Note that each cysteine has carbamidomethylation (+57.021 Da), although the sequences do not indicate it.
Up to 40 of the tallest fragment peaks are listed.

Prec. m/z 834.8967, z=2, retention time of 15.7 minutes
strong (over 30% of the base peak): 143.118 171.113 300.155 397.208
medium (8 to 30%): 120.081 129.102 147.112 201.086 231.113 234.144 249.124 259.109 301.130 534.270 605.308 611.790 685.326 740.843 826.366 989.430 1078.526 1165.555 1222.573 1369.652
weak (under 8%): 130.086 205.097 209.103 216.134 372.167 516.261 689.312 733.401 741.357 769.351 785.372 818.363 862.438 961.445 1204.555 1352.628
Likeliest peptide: VAEFGSSEEKAHYSK
Match probability: 99%
Share of listed intensity explained: 86%
Source protein: Osteopontin (Spp1, P08721)
Position in protein: 21-35
Observed mass: 1667.779 Da
Interpreted peaks: 171.113 (b2); 143.118 (a2); 300.155 (b3); 397.208 (y3); 234.144 (y2); 129.102 (y1-18); 1222.573 (y11); 201.086 (AE internal); 120.081 (imm. F); 534.270 (y4); 301.130 (HY internal); 605.308 (y5); 685.326 (y12^2); 1369.652 (y12); 1165.555 (y10); 1078.526 (y9); 147.112 (y1); 611.790 (y11^2); 740.843 (y13-18^2); 733.401 (y6); 209.103 (AH internal); 216.134 (y2-18); 372.167 (AHY internal); 205.097 (FG internal); 785.372 (y14^2); 1352.628 (y12-17); 862.438 (y7); 1204.555 (y11-18); 130.086 (y1-17); 516.261 (y4-18)

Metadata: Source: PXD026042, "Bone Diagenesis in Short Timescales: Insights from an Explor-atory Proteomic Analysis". The sample was prepared from Rattus rattus. Conditions of this sample: material: limb bone; extract: acid-insoluble guanidine hydrochloride extract. Cleaved with trypsin. The spectra were recorded on Q Exactive HF.